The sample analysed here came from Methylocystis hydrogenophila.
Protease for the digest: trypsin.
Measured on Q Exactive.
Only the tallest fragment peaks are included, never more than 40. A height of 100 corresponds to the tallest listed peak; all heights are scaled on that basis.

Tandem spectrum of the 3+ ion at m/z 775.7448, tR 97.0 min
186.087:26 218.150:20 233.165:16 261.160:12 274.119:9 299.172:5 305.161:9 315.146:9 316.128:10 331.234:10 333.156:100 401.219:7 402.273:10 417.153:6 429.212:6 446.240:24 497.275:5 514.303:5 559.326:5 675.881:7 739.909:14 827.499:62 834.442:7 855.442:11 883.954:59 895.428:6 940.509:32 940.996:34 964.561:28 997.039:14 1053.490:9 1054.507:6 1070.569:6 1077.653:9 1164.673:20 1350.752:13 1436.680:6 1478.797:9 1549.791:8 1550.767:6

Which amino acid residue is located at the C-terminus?
Lysine [K].

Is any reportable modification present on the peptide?
Yes. Present: carbamidomethylation on C7.

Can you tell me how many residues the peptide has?
Its length is 22 residues.

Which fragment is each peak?
218.150 y2+ +AK | 331.234 y3+ +I | 402.273 y4+ +A | 827.499 y8+ | 964.561 y9+ +H | 1164.673 y11+ +SL | 1350.752 y12+ +W | 675.881 y12++ | 739.909 y14++ +GA | 855.442 y16++ +C(+57.02)A | 883.954 y17++ +G | 997.039 y19++ +LL | 1070.569 y20++ +F | 186.087 b2+ +NA | 333.156 b3+ +F | 446.240 b4+ +L | 559.326 b5+ +L | 315.146 b3-H2O+ | 316.128 b3-NH3+ | 429.212 b4-NH3+ | 305.161 a3+ | 233.165 int(FL-CO) | 261.160 int(FL) | 274.119 int(WS) | 497.275 int(PSQIA)

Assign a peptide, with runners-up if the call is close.
1. NAFLLGC(+57.02)AGAWSLHPSQIAIAK (99%)

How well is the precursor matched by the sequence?
A theoretical m/z of 775.7439 puts the error at +1.1 ppm.

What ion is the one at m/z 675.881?
m/z: 675.881 | Ion: y12++ | Description: the last 12 residues (WSLHPSQIAIAK), charge 2+

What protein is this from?
CoA ester lyase (F7D13_08885, A0ABX6EJL8, Methylocystis rosea), residues 261 to 282; number of other genes with the same peptide: 1.

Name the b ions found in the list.
b2, b3, b4 and b5.